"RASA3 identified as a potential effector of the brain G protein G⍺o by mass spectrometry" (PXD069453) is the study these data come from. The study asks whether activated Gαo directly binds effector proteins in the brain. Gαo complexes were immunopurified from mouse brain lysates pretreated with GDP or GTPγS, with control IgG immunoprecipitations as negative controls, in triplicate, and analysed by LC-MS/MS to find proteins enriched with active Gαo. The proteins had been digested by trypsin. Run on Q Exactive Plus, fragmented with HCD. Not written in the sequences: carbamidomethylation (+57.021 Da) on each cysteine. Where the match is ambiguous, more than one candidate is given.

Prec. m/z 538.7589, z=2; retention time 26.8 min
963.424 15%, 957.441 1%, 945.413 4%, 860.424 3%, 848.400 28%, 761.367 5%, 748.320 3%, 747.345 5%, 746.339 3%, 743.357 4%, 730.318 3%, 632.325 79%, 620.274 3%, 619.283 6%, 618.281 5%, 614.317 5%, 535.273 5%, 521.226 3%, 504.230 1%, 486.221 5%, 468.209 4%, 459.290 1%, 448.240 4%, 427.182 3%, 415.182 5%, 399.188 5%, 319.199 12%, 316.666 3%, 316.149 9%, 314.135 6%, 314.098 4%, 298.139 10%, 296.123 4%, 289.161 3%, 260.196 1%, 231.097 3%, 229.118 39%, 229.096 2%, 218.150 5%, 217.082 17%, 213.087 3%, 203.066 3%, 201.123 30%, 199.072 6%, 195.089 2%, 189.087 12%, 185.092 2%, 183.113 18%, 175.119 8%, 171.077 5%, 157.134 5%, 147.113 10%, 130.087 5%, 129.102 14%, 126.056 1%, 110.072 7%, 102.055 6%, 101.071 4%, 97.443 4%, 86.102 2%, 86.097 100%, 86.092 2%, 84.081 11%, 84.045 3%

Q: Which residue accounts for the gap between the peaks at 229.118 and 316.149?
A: The two peaks differ by 87.031; this matches serine (S), residue mass 87.032.

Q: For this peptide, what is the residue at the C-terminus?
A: Lysine (K).

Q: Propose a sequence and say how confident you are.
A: LDSEPSETAK
Assignment confidence: secure

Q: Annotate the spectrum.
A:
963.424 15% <y9>, 957.441 1% <unassigned>, 945.413 4% <y9-18>, 860.424 3% <unassigned>, 848.400 28% <y8>, 761.367 5% <y7>, 748.320 3% <unassigned>, 747.345 5% <unassigned>, 746.339 3% <unassigned>, 743.357 4% <y7-18>, 730.318 3% <unassigned>, 632.325 79% <y6>, 620.274 3% <unassigned>, 619.283 6% <unassigned>, 618.281 5% <unassigned>, 614.317 5% <y6-18>, 535.273 5% <y5>, 521.226 3% <unassigned>, 504.230 1% <unassigned>, 486.221 5% <internal-PSETA>, 468.209 4% <unassigned>, 459.290 1% <unassigned>, 448.240 4% <y4>, 427.182 3% <b4-18>, 415.182 5% <internal-PSET>, 399.188 5% <unassigned>, 319.199 12% <y3>, 316.666 3% <y6^2>, 316.149 9% <b3>, 314.135 6% <internal-SEP>, 314.098 4% <unassigned>, 298.139 10% <b3-18>, 296.123 4% <internal-SEP-18>, 289.161 3% <unassigned>, 260.196 1% <unassigned>, 231.097 3% <internal-ET>, 229.118 39% <b2>, 229.096 2% <unassigned>, 218.150 5% <y2>, 217.082 17% <internal-SE>, 213.087 3% <internal-ET-18>, 203.066 3% <internal-DS>, 201.123 30% <a2>, 199.072 6% <internal-SE-18>, 195.089 2% <unassigned>, 189.087 12% <internal-SE-28>, 185.092 2% <internal-PS>, 183.113 18% <unassigned>, 175.119 8% <unassigned>, 171.077 5% <unassigned>, 157.134 5% <unassigned>, 147.113 10% <y1>, 130.087 5% <y1-17>, 129.102 14% <y1-18>, 126.056 1% <unassigned>, 110.072 7% <unassigned>, 102.055 6% <E immonium>, 101.071 4% <unassigned>, 97.443 4% <unassigned>, 86.102 2% <unassigned>, 86.097 100% <L/I immonium>, 86.092 2% <unassigned>, 84.081 11% <K-17 immonium>, 84.045 3% <E-18 immonium>

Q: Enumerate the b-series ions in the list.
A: b2 and b3.